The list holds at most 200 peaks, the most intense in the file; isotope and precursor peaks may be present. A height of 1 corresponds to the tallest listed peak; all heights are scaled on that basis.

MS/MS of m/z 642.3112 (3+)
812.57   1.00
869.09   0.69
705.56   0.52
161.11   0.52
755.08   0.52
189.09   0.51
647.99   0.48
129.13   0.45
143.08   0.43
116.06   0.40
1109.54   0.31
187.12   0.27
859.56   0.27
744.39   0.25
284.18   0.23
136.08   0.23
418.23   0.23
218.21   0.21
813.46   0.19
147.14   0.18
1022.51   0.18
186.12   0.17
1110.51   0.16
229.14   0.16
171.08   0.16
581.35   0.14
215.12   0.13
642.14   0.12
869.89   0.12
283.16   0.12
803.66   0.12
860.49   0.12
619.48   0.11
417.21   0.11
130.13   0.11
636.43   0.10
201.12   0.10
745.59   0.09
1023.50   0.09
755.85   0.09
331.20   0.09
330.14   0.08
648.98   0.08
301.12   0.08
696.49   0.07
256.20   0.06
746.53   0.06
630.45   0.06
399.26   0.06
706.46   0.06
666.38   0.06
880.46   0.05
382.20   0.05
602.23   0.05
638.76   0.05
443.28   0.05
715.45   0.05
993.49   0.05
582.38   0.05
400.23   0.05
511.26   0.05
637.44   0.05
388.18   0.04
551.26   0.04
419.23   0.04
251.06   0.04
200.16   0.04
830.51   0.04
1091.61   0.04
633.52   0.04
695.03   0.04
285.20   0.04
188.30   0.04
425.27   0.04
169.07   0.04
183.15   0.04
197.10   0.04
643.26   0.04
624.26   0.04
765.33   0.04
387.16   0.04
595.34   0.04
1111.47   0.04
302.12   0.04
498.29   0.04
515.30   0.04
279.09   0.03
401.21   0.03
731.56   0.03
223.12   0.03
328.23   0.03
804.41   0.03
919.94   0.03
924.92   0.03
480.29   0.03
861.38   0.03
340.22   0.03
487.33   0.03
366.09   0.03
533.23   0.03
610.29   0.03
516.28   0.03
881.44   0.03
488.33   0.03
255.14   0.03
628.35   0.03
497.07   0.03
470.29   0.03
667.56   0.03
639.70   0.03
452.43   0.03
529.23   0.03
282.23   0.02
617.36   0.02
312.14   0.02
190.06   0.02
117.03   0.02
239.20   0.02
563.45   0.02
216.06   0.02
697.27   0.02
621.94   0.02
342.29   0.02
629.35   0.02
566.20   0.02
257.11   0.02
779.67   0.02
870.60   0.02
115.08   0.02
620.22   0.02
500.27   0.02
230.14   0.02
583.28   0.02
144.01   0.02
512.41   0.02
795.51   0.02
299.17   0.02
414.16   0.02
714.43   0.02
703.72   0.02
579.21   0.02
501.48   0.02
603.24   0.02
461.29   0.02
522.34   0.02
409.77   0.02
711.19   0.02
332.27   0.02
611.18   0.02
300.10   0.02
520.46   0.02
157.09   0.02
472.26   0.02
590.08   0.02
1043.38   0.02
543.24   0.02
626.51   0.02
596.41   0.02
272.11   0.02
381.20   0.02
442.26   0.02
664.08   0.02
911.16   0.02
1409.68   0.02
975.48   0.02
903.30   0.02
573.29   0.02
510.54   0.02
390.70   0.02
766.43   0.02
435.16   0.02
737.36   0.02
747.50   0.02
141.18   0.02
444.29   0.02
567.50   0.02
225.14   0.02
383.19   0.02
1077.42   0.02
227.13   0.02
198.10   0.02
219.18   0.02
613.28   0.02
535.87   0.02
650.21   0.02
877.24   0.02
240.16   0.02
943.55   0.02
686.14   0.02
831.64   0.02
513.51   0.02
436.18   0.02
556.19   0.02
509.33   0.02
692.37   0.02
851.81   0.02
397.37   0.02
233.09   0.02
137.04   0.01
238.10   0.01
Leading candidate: STLDVDGKSYDYYSLAK
How sure: 0.99
Mods: none
Molecular formula: C86H129N19O31
Monoisotopic mass: 1923.9102 Da
Matched intensity: 54%
Cleavages seen: 15 of 16
From protein: Aconitate hydratase (acnA, A0ABU5LTU5)
Measured neutral mass: 1923.912 Da
Residues the ladder does not order: S1-T2
Peak assignments:
147.14 → y1
218.21 → y2
331.20 → y3
418.23 → y4
581.35 → y5
744.39 → y6
859.56 → y7
1022.51 → y8
1109.54 → y9
619.48 → y10(2+)
647.99 → y11(2+)
705.56 → y12(2+)
755.08 → y13(2+)
812.57 → y14(2+)
869.09 → y15(2+)
189.09 → b2
417.21 → b4
129.13 → y1-18
201.12 → y2-17
171.08 → b2-18
284.18 → b3-18
399.26 → b4-18
498.29 → b5-18
161.11 → a2
636.43 → precursor-18(3+)
136.08 → imm(Y)
419.23 → y4 M+1
582.38 → y5 M+1
860.49 → y7 M+1
1023.50 → y8 M+1
1110.51 → y9 M+1

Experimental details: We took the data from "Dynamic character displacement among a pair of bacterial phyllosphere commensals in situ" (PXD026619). The study's record names Rhizobium sp. Leaf68 and Sphingomonas sp. Leaf257. Digested with trypsin. Peptides were fragmented with HCD and the spectra were recorded on Orbitrap Fusion. The fragment scans are low resolution (about ±0.5 m/z).